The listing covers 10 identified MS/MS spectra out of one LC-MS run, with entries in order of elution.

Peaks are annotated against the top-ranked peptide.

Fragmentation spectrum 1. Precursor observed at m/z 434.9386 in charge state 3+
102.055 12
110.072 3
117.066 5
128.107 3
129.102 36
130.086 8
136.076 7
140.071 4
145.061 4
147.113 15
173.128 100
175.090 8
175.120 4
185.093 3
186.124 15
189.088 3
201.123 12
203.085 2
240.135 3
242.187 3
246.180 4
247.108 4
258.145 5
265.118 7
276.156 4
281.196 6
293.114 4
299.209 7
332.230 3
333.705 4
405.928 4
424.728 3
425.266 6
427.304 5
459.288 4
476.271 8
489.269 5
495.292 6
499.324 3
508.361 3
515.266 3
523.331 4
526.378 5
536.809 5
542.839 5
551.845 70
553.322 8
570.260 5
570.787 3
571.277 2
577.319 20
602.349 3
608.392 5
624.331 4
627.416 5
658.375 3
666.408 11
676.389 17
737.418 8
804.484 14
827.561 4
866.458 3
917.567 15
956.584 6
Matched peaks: 147.113 (y1); 276.156 (y2); 476.271 (y4); 577.319 (y5); 676.389 (y6); 804.484 (y7); 917.567 (y8); 459.288 (y8++); 523.331 (y9++); 551.845 (y10++); 608.392 (y11++); 405.928 (y11+++); 201.123 (b2); 258.145 (b3); 499.324 (b5); 627.416 (b6); 129.102 (y1-H2O); 130.086 (y1-NH3); 658.375 (y6-H2O); 542.839 (y10-H2O++); 240.135 (b3-H2O); 173.128 (a2); 186.124 (internal GK); 189.088 (internal TS); 242.187 (internal KL); 299.209 (internal IGK); 427.304 (internal GKLK); 102.055 (imm(E))
Possible sequences:
1) SIGKLKVTSLEK, 99%
Molecular formula: C58H107N15O18
Theoretical neutral mass: 1301.7919 Da
Error: +1.6 ppm
Share of listed intensity explained: 71%
Precursor neutral mass: 1301.794 Da
Stretches of unproven order: S9-L10
Another precursor seems to contribute: GSEYELEYKGK, 3+, precursor 434.88. Ions: 145.061 (b2); 332.230 (y3); 495.292 (y4); 624.331 (y5); 737.418 (y6); 866.458 (y7)

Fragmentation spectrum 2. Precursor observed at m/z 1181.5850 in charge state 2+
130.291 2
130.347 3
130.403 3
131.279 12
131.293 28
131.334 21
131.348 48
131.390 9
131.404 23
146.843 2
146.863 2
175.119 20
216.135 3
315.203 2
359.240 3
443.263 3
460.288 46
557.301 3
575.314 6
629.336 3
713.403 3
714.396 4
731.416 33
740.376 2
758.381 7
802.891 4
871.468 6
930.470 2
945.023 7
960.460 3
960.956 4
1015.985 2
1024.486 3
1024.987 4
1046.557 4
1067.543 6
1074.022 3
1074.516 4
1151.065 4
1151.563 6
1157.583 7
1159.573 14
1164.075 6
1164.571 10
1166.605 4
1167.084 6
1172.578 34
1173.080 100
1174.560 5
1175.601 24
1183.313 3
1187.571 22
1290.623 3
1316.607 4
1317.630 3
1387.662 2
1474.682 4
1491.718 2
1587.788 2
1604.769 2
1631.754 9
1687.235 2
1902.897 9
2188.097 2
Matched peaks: 175.119 (y1); 359.240 (y3); 460.288 (y4); 575.314 (y5); 731.416 (y6); 1046.557 (y9); 1175.601 (y10); 1290.623 (y11); 1491.718 (y13); 1604.769 (y14); 802.891 (y14++); 960.460 (y16++); 1024.486 (y17++); 1074.022 (y18++); 216.135 (b2); 315.203 (b3); 443.263 (b4); 629.336 (b5); 758.381 (b6); 871.468 (b7); 1187.571 (b10); 1316.607 (b11); 1631.754 (b14); 1902.897 (b16); 557.301 (y5-H2O); 713.403 (y6-H2O); 714.396 (y6-NH3); 930.470 (y8-NH3); 1157.583 (y10-H2O); 1474.682 (y13-NH3); 1015.985 (y17-NH3++); 740.376 (b6-H2O); 1159.573 (a10); 1172.578 (parent-H2O++); 1173.080 (parent-NH3++); 960.956 (y16++ isotope); 1024.987 (y17++ isotope); 1074.516 (y18++ isotope)
Possible sequences:
1) SKVQWEISNDEVTDRDTALR, 99%
Molecular formula: C99H160N30O37
Theoretical neutral mass: 2361.1561 Da
Error: -0.3 ppm
Share of listed intensity explained: 65%
Precursor neutral mass: 2361.155 Da
Stretches of unproven order: S1-K2, S8-N9, V12-D14, A18-L19

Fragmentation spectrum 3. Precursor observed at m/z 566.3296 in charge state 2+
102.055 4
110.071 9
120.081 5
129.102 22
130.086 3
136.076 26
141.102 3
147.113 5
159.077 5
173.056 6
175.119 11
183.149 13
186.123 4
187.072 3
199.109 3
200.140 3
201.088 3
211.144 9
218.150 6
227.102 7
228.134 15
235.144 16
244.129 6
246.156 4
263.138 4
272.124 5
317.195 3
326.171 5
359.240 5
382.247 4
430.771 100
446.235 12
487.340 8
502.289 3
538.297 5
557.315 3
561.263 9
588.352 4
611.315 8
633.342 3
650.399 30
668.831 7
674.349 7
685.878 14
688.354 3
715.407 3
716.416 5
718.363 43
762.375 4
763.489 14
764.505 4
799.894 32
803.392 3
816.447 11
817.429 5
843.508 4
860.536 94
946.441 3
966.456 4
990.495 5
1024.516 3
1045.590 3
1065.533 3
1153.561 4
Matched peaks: 175.119 (y1); 246.156 (y2); 359.240 (y3); 487.340 (y4); 650.399 (y5); 763.489 (y6); 382.247 (y6++); 860.536 (y7); 430.771 (y7++); 173.056 (b2); 272.124 (b3); 317.195 (y5-NH3++); 843.508 (y7-NH3); 244.129 (a3); 183.149 (internal PL-CO); 211.144 (internal PL); 136.076 (imm(Y))
Possible sequences:
1) DGVPLYKLAR, 99%
Molecular formula: C52H86N14O14
Theoretical neutral mass: 1130.6448 Da
Error: -0.1 ppm
Share of listed intensity explained: 51%
Precursor neutral mass: 1130.645 Da
Stretches of unproven order: D1-G2
Another precursor seems to contribute: VYVDRVYEIDEAAR, 3+, precursor 566.62. Ions: 263.138 (b2); 446.235 (y4); 561.263 (y5); 674.349 (y6); 803.392 (y7); 966.456 (y8); 1024.516 (b8)

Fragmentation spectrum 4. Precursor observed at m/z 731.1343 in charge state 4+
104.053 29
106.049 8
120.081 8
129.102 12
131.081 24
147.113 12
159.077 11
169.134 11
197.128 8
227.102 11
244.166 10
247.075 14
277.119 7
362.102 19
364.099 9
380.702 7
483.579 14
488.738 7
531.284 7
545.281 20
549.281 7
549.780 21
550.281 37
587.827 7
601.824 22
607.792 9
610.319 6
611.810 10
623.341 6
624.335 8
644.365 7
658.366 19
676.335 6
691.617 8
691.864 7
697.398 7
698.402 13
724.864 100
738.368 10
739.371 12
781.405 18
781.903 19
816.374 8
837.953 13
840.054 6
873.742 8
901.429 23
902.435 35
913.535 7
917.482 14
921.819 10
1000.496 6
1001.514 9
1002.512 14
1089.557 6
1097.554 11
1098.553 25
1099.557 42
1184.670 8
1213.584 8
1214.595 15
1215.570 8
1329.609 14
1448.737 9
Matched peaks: 147.113 (y1); 917.482 (y8); 611.810 (y11++); 676.335 (y12++); 1448.737 (y13); 724.864 (y13++); 483.579 (y13+++); 781.405 (y14++); 837.953 (y15++); 1002.512 (y18++); 921.819 (y24+++); 691.617 (y24++++); 159.077 (b2); 129.102 (y1-H2O); 901.429 (b8-NH3); 131.081 (a2); 104.053 (imm(M)); 120.081 (imm(F)); 691.864 (y24++++ isotope); 781.903 (y14++ isotope)
Possible sequences:
1) SAPEKNYKDTILLPETGFPMRGDLTK, 90%
Molecular formula: C130H209N33O41S
Theoretical neutral mass: 2920.5004 Da
Error: +2.6 ppm
Share of listed intensity explained: 40%
Precursor neutral mass: 2920.508 Da
Stretches of unproven order: S1-A2, P3-K8, D9-I11, T16-F18, P19-T25
Another precursor seems to contribute: MDDPVYDYELAK, 2+, precursor 729.83. Ions: 247.075 (b2); 362.102 (b3); 623.341 (y5); 738.368 (y6); 1000.496 (y8); 1097.554 (y9)

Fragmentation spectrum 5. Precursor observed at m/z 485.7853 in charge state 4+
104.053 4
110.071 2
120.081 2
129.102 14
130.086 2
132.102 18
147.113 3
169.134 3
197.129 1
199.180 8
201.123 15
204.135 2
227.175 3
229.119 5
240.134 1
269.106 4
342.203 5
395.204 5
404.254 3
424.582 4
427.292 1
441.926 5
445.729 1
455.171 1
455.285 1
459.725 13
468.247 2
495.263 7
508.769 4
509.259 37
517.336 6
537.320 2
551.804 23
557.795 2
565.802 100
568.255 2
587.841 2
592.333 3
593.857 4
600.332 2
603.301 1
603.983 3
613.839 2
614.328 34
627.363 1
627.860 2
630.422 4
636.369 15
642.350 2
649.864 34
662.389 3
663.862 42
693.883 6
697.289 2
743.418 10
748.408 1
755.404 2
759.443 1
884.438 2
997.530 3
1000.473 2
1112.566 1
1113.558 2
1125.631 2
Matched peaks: 147.113 (y1); 517.336 (y4); 537.320 (y9++); 587.841 (y10++); 636.369 (y11++); 424.582 (y11+++); 693.883 (y12++); 743.418 (y13++); 227.175 (b2); 342.203 (b3); 455.285 (b4); 129.102 (y1-H2O); 130.086 (y1-NH3); 627.363 (y11-H2O++); 627.860 (y11-NH3++); 199.180 (a2); 427.292 (a4)
Possible sequences:
1) LLDIVDPTARTIDELKK, 90%
Molecular formula: C86H150N22O28
Theoretical neutral mass: 1939.0990 Da
Error: +6.7 ppm
Share of listed intensity explained: 17%
Precursor neutral mass: 1939.112 Da
Stretches of unproven order: A9-D13, E14-K16
Another precursor seems to contribute: MHADLEKLLSLGK, 3+, precursor 485.61. Ions: 204.135 (y2); 269.106 (b2); 404.254 (y4); 455.171 (b4); 568.255 (b5); 630.422 (y6)

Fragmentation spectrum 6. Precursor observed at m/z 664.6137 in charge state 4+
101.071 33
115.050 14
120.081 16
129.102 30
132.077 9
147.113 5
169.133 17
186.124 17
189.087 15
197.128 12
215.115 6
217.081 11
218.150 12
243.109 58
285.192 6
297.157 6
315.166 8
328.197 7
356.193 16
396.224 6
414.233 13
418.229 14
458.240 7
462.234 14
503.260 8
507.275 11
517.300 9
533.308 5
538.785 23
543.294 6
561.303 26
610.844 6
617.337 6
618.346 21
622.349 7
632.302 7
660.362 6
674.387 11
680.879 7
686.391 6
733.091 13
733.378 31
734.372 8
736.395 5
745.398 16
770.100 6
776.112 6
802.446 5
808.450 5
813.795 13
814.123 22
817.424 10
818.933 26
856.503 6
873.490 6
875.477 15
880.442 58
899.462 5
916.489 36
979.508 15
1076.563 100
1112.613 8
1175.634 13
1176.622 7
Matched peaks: 617.337 (y5); 745.398 (y6); 873.490 (y7); 622.349 (y10++); 686.391 (y11++); 856.503 (y14++); 733.091 (y18+++); 813.795 (y20+++); 217.081 (b2); 733.378 (b13-H2O++); 189.087 (a2); 660.362 (parent-NH3++++); 101.071 (imm(Q)); 814.123 (y20+++ isotope)
Possible sequences:
1) SENQDELKVQIKAWLKQQNISR, 90%
Molecular formula: C115H191N35O37
Theoretical neutral mass: 2654.4140 Da
Error: +4.4 ppm
Share of listed intensity explained: 20%
Precursor neutral mass: 2654.426 Da
Stretches of unproven order: S1-E2, N3-Q4, D5-K8, V9-I11, A13-L15, Q18-R22
Another precursor seems to contribute: GGQLFEGKVPVFDTVAEAK, 3+, precursor 664.69. Ions: 115.050 (b2); 147.113 (y1); 218.150 (y2); 243.109 (b3); 356.193 (b4); 418.229 (y4); 503.260 (b5); 517.300 (y5); 618.346 (y6); 632.302 (b6); 817.424 (b8); 880.442 (y8); 916.489 (b9); 979.508 (y9); 1076.563 (y10); 1112.613 (b11); 1175.634 (y11)

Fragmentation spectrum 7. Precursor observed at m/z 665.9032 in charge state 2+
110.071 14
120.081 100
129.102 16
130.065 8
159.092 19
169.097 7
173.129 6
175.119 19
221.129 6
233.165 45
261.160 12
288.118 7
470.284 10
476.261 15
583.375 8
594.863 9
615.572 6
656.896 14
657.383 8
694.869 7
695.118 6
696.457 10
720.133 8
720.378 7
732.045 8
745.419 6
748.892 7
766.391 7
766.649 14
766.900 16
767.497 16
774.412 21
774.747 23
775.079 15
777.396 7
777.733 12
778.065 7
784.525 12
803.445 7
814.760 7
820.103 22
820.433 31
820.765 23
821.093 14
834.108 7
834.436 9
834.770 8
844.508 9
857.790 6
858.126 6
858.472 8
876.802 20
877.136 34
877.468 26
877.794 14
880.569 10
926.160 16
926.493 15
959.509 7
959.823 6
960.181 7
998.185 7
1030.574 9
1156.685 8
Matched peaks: 175.119 (y1); 784.525 (y7); 594.863 (y11++); 844.508 (b9); 1156.685 (b12); 470.284 (y4-NH3); 583.375 (y5-NH3); 696.457 (y6-NH3); 767.497 (y7-NH3); 880.569 (y8-NH3); 656.896 (parent-H2O++); 657.383 (parent-NH3++); 120.081 (imm(F))
Possible sequences:
1) AAGSFLALLGRVR, 90%
Molecular formula: C60H103N19O15
Theoretical neutral mass: 1329.7881 Da
Error: +2.8 ppm
Share of listed intensity explained: 26%
Precursor neutral mass: 1329.792 Da
Stretches of unproven order: G3-L6, A7-L9, G10-V12

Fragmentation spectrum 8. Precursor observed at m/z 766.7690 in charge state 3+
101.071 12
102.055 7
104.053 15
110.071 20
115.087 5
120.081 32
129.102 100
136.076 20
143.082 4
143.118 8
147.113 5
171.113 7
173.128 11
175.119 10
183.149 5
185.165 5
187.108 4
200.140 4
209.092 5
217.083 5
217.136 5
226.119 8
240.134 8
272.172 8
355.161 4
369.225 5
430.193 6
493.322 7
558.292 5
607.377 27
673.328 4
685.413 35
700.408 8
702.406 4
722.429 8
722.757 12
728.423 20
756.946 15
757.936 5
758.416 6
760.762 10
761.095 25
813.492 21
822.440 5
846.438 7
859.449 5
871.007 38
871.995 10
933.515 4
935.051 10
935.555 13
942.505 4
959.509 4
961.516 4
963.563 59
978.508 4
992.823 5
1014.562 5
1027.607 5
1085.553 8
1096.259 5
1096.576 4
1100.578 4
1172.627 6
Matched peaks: 175.119 (y1); 272.172 (y2); 493.322 (y8++); 607.377 (y10++); 700.408 (y12++); 756.946 (y13++); 813.492 (y14++); 871.007 (y15++); 935.051 (y16++); 963.563 (y17++); 1027.607 (y18++); 685.413 (y18+++); 728.423 (y19+++); 430.193 (b4); 558.292 (b5); 673.328 (b6); 1085.553 (b10); 355.161 (b3-H2O); 217.083 (a2); 760.762 (parent-H2O+++); 761.095 (parent-NH3+++); 102.055 (imm(E)); 120.081 (imm(F)); 935.555 (y16++ isotope)
Possible sequences:
1) DEKGKDILADVELLRLAFPR, 99%
Molecular formula: C103H172N28O31
Theoretical neutral mass: 2297.2743 Da
Error: +4.7 ppm
Share of listed intensity explained: 51%
Precursor neutral mass: 2297.285 Da
Stretches of unproven order: A9-D10, V11-E12, L13-F18

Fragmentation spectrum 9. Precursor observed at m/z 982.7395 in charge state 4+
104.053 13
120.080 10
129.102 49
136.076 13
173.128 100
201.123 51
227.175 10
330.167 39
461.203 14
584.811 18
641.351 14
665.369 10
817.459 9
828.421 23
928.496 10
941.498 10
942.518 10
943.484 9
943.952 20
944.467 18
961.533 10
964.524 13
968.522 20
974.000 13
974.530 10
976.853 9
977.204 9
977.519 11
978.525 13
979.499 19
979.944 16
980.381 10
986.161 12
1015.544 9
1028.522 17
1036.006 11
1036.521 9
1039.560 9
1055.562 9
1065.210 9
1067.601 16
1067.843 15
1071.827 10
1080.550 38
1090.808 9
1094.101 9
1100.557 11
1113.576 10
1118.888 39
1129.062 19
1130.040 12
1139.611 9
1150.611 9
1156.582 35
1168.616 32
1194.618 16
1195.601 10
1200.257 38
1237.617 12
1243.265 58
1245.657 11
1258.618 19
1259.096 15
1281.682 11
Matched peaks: 665.369 (y6); 1168.616 (y10); 584.811 (y10++); 1281.682 (y11); 641.351 (y11++); 943.952 (y16++); 1036.006 (y18++); 1129.062 (y20++); 1258.618 (y23++); 1028.522 (y28+++); 1080.550 (y30+++); 1118.888 (y31+++); 1156.582 (y32+++); 1200.257 (y33+++); 1243.265 (y34+++); 201.123 (b2); 330.167 (b3); 461.203 (b4); 1150.611 (y10-H2O); 173.128 (a2); 104.053 (imm(M)); 136.076 (imm(Y))
Possible sequences:
1) TVEMLDGVQARLVGAMGELATMEEDLPKYDAKGYAR, 90%
Molecular formula: C169H275N45O56S3
Theoretical neutral mass: 3926.9216 Da
Error: +1.8 ppm
Share of listed intensity explained: 54%
Precursor neutral mass: 3926.929 Da
Stretches of unproven order: T1-V2, G7-V8, Q9-V13, G14-M16, G17-E18, L19-A20, T21-D25, P27-D30, A31-R36

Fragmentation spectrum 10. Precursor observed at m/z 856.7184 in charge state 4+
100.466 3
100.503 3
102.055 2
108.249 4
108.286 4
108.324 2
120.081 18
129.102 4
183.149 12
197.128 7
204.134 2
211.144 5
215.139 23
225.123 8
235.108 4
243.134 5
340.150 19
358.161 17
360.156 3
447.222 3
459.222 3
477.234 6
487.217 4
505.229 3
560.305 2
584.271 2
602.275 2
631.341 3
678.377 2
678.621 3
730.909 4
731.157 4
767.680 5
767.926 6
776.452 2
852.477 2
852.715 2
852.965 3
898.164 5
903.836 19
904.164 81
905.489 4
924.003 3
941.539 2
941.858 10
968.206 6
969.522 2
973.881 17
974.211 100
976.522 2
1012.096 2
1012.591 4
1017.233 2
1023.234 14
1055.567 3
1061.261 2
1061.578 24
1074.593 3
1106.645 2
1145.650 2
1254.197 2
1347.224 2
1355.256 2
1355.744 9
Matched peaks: 204.134 (y2); 447.222 (y4); 560.305 (y5); 631.341 (y6); 1074.593 (y10); 852.477 (y23+++); 1355.256 (y25++); 903.836 (y25+++); 941.539 (y26+++); 973.881 (y27+++); 243.134 (b2); 358.161 (b3); 505.229 (b4); 602.275 (b5); 1061.578 (b19++); 129.102 (y1-H2O); 1012.096 (y18-H2O++); 1012.591 (y18-NH3++); 225.123 (b2-H2O); 340.150 (b3-H2O); 487.217 (b4-H2O); 584.271 (b5-H2O); 102.055 (a1); 215.139 (a2); 477.234 (a4); 360.156 (internal DFP); 120.081 (imm(F))
Possible sequences:
1) EIDFPIPGNDDAVRSIRLILDCIVKAINEGK, 90%
Molecular formula: C151H251N41O47S
Theoretical neutral mass: 3422.8232 Da
Error: +6.2 ppm
Share of listed intensity explained: 38%
Precursor neutral mass: 3422.844 Da
Stretches of unproven order: E1-I2, P7-G8, N9-I19, L20-D21, C22-K25, N28-E29, G30-K31

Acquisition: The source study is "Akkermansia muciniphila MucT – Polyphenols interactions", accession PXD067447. This one is from Akkermansia muciniphila ATCC BAA-835. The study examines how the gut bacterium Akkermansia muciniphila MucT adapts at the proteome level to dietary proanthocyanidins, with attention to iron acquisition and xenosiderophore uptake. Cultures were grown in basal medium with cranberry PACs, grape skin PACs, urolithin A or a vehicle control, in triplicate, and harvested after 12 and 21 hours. Cell pellets lysed by sonication in Tris buffer, proteins reduced, alkylated and trypsin digested; peptides analysed by nanoLC-MS/MS on an nLC1000 with an Orbitrap Exploris 480. Conditions of this sample: strain: MucT (ATCC BAA-835); material: cells; medium: basal medium; treatment: vehicle control; time: 21 h. Peptides were generated by digestion with trypsin. Mass spectrometer Orbitrap Exploris 480, fragmentation HCD.